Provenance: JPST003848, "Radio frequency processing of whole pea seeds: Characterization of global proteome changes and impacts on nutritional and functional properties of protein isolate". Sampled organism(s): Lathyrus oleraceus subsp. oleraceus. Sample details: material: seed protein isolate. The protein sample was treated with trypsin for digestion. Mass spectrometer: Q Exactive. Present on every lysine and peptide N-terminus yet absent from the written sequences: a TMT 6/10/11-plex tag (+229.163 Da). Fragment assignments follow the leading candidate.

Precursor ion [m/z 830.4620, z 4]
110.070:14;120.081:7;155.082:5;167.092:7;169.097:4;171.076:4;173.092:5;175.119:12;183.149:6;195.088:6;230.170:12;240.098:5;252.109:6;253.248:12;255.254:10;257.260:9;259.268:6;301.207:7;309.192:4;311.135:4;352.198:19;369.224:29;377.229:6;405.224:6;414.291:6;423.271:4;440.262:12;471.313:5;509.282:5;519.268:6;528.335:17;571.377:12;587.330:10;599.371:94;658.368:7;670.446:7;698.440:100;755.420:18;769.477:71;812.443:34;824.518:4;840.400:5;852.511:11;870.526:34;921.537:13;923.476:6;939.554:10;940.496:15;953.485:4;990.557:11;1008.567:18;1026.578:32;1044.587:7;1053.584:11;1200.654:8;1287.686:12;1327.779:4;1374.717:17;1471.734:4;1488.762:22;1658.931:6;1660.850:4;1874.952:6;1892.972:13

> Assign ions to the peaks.
175.119: y1 +R | 369.224: y3 +PP | 440.262: y4 +A | 587.330: y5 +F | 658.368: y6 +A | 755.420: y7 +P | 812.443: y8 +G | 940.496: y9 +Q | 1053.584: y10 +L | 1200.654: y11 +F | 1287.686: y12 +S | 1374.717: y13 +S | 1488.762: y14 +N | 1892.972: y18 | 301.207: b1 +A | 414.291: b2 +L | 471.313: b3 +G | 528.335: b4 +G | 599.371: b5 +A | 698.440: b6 +V | 769.477: b7 +A | 870.526: b8 +T | 1044.587: b10 +SS | 1327.779: b13 +LLG | 352.198: y3-NH3 | 923.476: y9-NH3 | 1471.734: y14-NH3 | 1874.952: y18-H2O | 852.511: b8-H2O | 939.554: b9-H2O | 1026.578: b10-H2O | 571.377: a5 | 670.446: a6 | 155.082: int(GP) | 167.092: int(GH-CO) | 169.097: int(PA) | 173.092: int(AT) | 195.088: int(GH) | 252.109: int(HN) | 405.224: int(PLGH) | 519.268: int(PLGHN) | 110.070: immonium H | 120.081: immonium F | 230.170: tag ion

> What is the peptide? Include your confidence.
ALGGAVATSSLLGVPLGHNSSFLQGPAFAPPR (99%)

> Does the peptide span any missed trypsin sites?
None were missed.

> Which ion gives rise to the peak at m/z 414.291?
The ion at m/z 414.291 is b2, corresponding to the first 2 residues (AL), charge 1+.